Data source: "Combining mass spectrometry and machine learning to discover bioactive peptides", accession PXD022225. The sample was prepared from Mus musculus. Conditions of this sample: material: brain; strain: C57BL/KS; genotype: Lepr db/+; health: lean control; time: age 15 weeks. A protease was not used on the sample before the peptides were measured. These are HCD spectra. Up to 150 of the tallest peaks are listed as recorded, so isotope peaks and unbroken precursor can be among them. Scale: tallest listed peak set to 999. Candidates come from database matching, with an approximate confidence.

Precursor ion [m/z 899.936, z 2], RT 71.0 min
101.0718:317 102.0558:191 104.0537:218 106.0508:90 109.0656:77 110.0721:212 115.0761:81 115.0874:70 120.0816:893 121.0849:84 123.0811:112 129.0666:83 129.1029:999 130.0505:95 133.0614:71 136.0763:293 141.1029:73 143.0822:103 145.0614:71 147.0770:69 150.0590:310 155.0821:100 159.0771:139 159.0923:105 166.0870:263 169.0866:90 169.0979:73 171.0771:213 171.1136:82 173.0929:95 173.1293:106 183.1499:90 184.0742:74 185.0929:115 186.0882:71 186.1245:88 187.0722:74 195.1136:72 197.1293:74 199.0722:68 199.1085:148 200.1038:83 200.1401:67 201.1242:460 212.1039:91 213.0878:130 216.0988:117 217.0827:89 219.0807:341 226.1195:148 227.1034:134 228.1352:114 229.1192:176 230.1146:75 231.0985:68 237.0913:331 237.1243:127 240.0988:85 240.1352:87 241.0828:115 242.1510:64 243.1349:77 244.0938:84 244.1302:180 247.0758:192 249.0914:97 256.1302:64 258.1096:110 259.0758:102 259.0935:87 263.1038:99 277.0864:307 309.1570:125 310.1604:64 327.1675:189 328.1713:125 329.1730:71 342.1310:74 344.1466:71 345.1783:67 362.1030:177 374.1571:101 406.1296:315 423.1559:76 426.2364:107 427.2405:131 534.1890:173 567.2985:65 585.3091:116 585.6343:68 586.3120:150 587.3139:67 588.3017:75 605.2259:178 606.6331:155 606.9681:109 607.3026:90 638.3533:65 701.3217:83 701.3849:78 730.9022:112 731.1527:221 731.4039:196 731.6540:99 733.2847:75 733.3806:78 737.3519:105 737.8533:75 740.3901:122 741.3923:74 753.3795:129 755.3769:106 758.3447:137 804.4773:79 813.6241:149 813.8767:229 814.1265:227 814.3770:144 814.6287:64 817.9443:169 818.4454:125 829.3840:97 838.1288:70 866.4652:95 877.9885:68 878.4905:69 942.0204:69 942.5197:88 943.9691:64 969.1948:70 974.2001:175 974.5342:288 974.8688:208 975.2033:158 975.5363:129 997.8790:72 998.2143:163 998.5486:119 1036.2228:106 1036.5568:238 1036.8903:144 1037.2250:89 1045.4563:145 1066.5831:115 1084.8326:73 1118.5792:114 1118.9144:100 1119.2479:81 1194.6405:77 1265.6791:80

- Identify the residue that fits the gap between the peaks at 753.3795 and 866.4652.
  For a gap of 113.0857, the match is leucine or isoleucine (L/I), with residue mass 113.0841.

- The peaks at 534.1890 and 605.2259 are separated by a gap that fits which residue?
  For a gap of 71.0369, the match is alanine (A), with residue mass 71.0371.

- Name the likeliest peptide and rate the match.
  M(ox)EEQAQSLIDKTTAAF [0.99]

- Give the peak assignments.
  m/z 101.0718: imm Q
m/z 102.0558: imm E
m/z 104.0537: imm M
m/z 120.0816: imm F
m/z 121.0849: imm F 13C
m/z 166.0870: y1
m/z 213.0878: b2-CH4SO
m/z 237.1243: y2
m/z 249.0914: a2
m/z 259.0758: b2-H2O
m/z 277.0864: b2
m/z 342.1310: b3-CH4SO
m/z 406.1296: b3
m/z 534.1890: b4
m/z 605.2259: b5
m/z 638.3533: y6
m/z 733.2847: b6
m/z 737.3519: b13-H2O²⁺
m/z 737.8533: b13-H2O²⁺ 13C
m/z 753.3795: y7
m/z 866.4652: y8
m/z 1066.5831: y10
m/z 1194.6405: y11
m/z 1265.6791: y12

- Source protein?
  U1 small nuclear ribonucleoprotein C (Snrpc, Q62241), residues 42 to 57.

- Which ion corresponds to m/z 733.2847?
  The m/z 733.2847 peak is b6, meaning the first 6 residues (MEEQAQ), charge 1+.